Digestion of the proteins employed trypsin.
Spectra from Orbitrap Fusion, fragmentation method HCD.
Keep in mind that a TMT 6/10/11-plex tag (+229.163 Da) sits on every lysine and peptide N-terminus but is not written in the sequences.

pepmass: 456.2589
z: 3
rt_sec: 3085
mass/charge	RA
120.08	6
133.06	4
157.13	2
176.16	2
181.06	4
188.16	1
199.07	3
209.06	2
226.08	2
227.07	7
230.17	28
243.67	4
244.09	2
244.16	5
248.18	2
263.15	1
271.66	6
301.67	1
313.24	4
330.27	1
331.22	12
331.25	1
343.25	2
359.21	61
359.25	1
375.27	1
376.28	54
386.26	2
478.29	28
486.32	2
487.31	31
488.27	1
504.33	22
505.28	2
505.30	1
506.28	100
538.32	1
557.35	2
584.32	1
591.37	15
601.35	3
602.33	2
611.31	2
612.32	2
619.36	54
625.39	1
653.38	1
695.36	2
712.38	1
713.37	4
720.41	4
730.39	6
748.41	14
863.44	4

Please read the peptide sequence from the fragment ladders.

With a charge of 3+, the precursor at m/z 456.2589 amounts to 1365.755 Da as a neutral molecule.

The b-ion series, read from the N-terminus, with a start of 1.007 (one proton):
b1 359.21: +358.20 = E with the terminal +229.16
b2 506.28: +147.07 = F
b3 619.36: +113.08 = L/I
b4 748.41: +129.05 = E
b5 863.44: +115.03 = D
Last b -> MH+ - H2O (whole peptide): 485.31 = a gap that fits K(+229.16) + Q (order open)

What the steps support is EFLED<485.31>; they leave the rest open. Each L may be isoleucine.

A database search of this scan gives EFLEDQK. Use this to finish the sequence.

- QK[+229.1629]: calculated 485.316, observed 485.31
Whole peptide: calculated 1365.755 Da, measured 1365.755.

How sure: firm
Assigned peaks: [(376.28, "y1"), (504.33, "y2"), (359.21, "b1"), (506.28, "b2"), (619.36, "b3"), (748.41, "b4"), (863.44, "b5"), (359.25, "y1-NH3"), (486.32, "y2-H2O"), (487.31, "y2-NH3"), (244.16, "y2-NH3++"), (602.33, "y3-NH3"), (301.67, "y3-NH3++"), (488.27, "b2-H2O"), (601.35, "b3-H2O"), (730.39, "b4-H2O"), (331.22, "a1"), (478.29, "a2"), (591.37, "a3"), (720.41, "a4"), (244.09, "internal DQ"), (120.08, "imm(F)"), (230.17, "whole tag")]